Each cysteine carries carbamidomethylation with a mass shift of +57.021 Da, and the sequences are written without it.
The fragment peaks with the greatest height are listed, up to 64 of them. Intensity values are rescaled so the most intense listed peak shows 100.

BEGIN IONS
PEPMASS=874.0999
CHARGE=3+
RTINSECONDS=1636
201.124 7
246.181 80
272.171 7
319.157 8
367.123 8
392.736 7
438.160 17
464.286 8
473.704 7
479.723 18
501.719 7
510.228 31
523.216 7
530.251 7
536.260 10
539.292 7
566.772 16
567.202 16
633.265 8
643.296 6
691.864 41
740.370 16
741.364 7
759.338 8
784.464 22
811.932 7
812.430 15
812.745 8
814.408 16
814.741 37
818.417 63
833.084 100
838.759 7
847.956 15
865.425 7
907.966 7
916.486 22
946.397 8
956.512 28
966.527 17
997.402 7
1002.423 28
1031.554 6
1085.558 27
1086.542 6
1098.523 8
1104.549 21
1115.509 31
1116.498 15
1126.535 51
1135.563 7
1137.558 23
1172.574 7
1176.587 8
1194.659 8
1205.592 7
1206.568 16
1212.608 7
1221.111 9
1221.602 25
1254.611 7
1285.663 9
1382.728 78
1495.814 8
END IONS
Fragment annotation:
246.181 y2+
784.464 y7+
392.736 y7++
956.512 y9+
1085.558 y10+
1285.663 y12+
1382.728 y13+
691.864 y13++
1495.814 y14+
812.430 y15++
847.956 y16++
916.486 y17++
997.402 b10+
907.966 y17-NH3++
Peptide: (ac)-M(ox)EGGGAEVHAQLPSLEGDLRGPDVK [highly likely]
PTMs: acetylation on the N-terminus and oxidation on M1
Monoisotopic mass: 2619.2599 Da
Mass error: +6.9 ppm
Intensity explained: 32%
Bonds covered: 10 of 24
Observed mass: 2619.278 Da

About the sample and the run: The sample analysed here came from Homo sapiens. Recorded for this sample: run type: fraction series; strain: MHCC97H; material: cells; health: hepatocellular carcinoma; method: Q Exactive, data-dependent LC-MS/MS; fraction: fraction 3. Which fragmentation method? HCD.